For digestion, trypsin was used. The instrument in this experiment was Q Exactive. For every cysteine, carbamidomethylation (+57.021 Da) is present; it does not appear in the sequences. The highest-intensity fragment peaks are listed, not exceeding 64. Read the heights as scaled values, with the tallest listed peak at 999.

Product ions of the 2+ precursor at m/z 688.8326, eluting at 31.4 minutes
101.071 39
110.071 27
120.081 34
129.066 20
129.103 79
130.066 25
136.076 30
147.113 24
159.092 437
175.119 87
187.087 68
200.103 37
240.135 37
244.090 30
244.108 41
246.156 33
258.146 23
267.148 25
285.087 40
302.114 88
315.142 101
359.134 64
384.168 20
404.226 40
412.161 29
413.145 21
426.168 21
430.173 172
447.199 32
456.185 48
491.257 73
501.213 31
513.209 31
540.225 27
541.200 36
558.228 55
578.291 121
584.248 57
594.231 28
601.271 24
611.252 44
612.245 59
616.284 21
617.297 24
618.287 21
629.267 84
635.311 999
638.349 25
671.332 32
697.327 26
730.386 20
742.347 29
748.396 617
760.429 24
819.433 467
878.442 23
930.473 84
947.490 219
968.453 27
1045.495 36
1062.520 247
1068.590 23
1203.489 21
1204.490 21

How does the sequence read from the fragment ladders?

The neutral mass calculated from the precursor m/z 688.8326 and charge 2+ is 1375.651 Da.

y series from the C-terminal end, starting value H2O + H+ (19.018):
y1 175.119: +156.101 = R
y2 246.156: +71.037 = A
y4 404.226: +158.070 = a mass that would fit A + S, or G + T
y5 491.257: +87.031 = S
y6 578.291: +87.034 = S
y7 635.311: +57.020 = G
y8 748.396: +113.085 = L/I
y9 819.433: +71.037 = A
y10 947.490: +128.057 = Q
y11 1062.520: +115.030 = D
Last y -> MH+ (whole peptide): 314.14 = a mass that would fit Q + W

b series from the N-terminal end, starting value H+ (1.007):
b 129.066: +128.059 = a mass that would fit Q, or A + G
b 315.142: +186.076 = W
b 430.173: +115.031 = D
b 558.228: +128.055 = Q
b 629.267: +71.039 = A
b 742.347: +113.080 = L/I

Together the steps give (128.059 Da)WDQALGSS(158.070 Da)AR, with each open stretch written as its mass. Each L may be isoleucine.

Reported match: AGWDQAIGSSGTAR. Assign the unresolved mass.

128.059 Da is AG, whose residues add up to 128.059.
158.070 Da is GT, whose residues add up to 158.069.
Its calculated mass is 1375.648 Da, and the precursor gives 1375.651.

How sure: firm
Peaks accounted for: 101.071 a2 | 129.066 b2 | 159.092 immonium W | 175.119 y1 | 200.103 int(QA) | 240.135 int(IGS-H2O) | 244.108 int(GW) | 246.156 y2 | 258.146 int(IGS) | 302.114 int(WD) | 315.142 b3 | 359.134 int(GWD) | 404.226 y4 | 412.161 b4-H2O | 430.173 b4 | 491.257 y5 | 501.213 int(WDQA) | 540.225 b5-H2O | 541.200 b5-NH3 | 558.228 b5 | 578.291 y6 | 601.271 a6 | 611.252 b6-H2O | 612.245 b6-NH3 | 616.284 y12-NH3++ | 617.297 y7-H2O | 618.287 y7-NH3 | 629.267 b6 | 635.311 y7 | 730.386 y8-H2O | 742.347 b7 | 748.396 y8 | 819.433 y9 | 930.473 y10-NH3 | 947.490 y10 | 1045.495 y11-NH3 | 1062.520 y11